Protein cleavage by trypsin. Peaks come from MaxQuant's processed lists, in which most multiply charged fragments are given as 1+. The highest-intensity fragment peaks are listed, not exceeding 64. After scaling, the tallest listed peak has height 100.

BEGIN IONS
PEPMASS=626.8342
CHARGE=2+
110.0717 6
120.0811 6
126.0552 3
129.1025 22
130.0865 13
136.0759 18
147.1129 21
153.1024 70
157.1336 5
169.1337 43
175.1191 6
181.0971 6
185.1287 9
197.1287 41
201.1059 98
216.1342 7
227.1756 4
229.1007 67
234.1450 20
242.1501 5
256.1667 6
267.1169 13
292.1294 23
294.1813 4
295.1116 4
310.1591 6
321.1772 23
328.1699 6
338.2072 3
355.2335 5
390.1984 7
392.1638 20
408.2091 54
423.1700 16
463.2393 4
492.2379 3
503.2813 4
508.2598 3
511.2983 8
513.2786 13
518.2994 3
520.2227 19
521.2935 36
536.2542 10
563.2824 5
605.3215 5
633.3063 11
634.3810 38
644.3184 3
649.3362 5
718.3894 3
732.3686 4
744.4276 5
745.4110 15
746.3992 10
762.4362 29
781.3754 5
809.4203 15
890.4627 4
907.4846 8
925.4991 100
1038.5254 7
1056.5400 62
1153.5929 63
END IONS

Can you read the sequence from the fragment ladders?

The neutral mass is 1251.654 Da for the 2+ precursor at m/z 626.8342.

y ladder, read from the C-terminal end, beginning with water plus a proton (19.018):
y1 147.1129: +128.0951 = K
y2 234.1450: +87.0321 = S
y3 321.1772: +87.0322 = S
y4 408.2091: +87.0319 = S
y5 521.2935: +113.0844 = L/I
y6 634.3810: +113.0875 = L/I
y7 762.4362: +128.0552 = Q
y8 925.4991: +163.0629 = Y
y9 1056.5400: +131.0409 = M
y10 1153.5929: +97.0529 = P
Spacing between the final y ion and MH+: 99.07 = V

b series | from N-terminus | start H+ (1.007):
b2 197.1287: +196.1214 = a gap that may be P + V (this step gives no order)
b3 328.1699: +131.0412 = M
b ion 732.3686: +404.1987 = a gap that this step does not resolve

VPMYQLLSSSK is the matched peptide, and its calculated mass is 1251.653 Da. The mass differences alone cannot distinguish L from I.

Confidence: very high, 99%
Identified fragments: 147.1129 is y1 | 234.1450 is y2 | 321.1772 is y3 | 408.2091 is y4 | 521.2935 is y5 | 634.3810 is y6 | 762.4362 is y7 | 925.4991 is y8 | 1056.5400 is y9 | 1153.5929 is y10 | 197.1287 is b2 | 328.1699 is b3 | 732.3686 is b6 | 129.1025 is y1-H2O | 130.0865 is y1-NH3 | 216.1342 is y2-H2O | 390.1984 is y4-H2O | 503.2813 is y5-H2O | 744.4276 is y7-H2O | 745.4110 is y7-NH3 | 907.4846 is y8-H2O | 1038.5254 is y9-H2O | 310.1591 is b3-H2O | 169.1337 is a2 | 201.1059 is PM-CO internal | 227.1756 is LL internal | 229.1007 is PM internal | 242.1501 is QL internal | 267.1169 is MY-CO internal | 292.1294 is YQ internal | 295.1116 is MY internal | 355.2335 is QLL internal | 392.1638 is PMY internal | 423.1700 is MYQ internal | 518.2994 is YQLL internal | 520.2227 is PMYQ internal | 536.2542 is MYQL internal | 633.3063 is PMYQL internal | 136.0759 is immonium Y